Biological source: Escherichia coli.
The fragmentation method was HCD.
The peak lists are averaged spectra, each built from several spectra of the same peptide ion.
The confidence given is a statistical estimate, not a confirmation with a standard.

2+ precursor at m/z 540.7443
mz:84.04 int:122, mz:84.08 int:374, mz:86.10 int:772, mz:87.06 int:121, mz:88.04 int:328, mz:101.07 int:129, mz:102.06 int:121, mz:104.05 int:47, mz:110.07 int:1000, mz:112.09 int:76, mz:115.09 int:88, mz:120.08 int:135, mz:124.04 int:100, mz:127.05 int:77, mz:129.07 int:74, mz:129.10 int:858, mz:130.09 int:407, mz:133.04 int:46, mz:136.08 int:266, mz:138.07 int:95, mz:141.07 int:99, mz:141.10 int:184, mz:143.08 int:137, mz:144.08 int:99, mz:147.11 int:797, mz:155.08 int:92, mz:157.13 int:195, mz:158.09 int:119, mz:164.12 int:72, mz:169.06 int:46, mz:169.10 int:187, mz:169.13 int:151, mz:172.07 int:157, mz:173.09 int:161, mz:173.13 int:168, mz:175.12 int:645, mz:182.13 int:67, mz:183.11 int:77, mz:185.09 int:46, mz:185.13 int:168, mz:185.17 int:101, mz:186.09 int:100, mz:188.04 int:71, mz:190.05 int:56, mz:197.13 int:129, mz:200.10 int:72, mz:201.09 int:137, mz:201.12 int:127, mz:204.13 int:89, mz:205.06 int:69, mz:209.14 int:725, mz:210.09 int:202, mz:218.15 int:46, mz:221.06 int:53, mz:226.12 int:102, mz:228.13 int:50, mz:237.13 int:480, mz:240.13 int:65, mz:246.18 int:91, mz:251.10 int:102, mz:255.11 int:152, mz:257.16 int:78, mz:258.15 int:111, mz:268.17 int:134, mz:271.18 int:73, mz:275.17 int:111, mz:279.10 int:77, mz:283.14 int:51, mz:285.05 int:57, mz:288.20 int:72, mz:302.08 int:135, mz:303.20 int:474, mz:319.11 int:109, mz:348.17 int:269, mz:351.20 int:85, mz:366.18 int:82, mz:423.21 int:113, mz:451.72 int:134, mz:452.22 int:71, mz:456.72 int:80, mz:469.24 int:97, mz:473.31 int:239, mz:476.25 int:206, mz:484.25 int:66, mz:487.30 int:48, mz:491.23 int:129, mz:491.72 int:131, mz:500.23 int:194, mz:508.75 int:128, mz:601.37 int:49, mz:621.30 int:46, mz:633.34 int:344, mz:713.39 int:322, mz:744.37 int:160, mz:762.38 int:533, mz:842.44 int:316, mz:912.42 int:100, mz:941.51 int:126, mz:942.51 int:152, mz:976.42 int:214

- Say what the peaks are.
  147.11 [y1], 246.18 [y2], 303.20 [y3], 473.31 [y5], 633.34 [y6], 762.38 [y7], 172.07 [b2], 319.11 [b3], 129.10 [y1-H2O], 130.09 [y1-NH3], 744.37 [y7-H2O], 255.11 [b3-CH4SO], 302.08 [b3-NH3], 87.06 [a1], 144.08 [a2], 508.75 [precursor-CH4SO 2+], 228.13 [internal GIG], 84.04 [E-H2O immonium], 84.08 [K-NH3 immonium], 86.10 [L/I immonium], 102.06 [E immonium], 104.05 [M immonium], 133.04 [C(cam) immonium]

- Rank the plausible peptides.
  NGM(+15.99)EC(+57.02)GIGVK
Posterior probability: 0.99

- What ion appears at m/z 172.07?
  The peak at m/z 172.07 is b2: the first 2 residues (NG), charge 1+.

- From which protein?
  Translation initiation factor IF-2 (infB, P0A705), residues 857 to 866.

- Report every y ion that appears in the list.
  y1, y2, y3, y5, y6 and y7.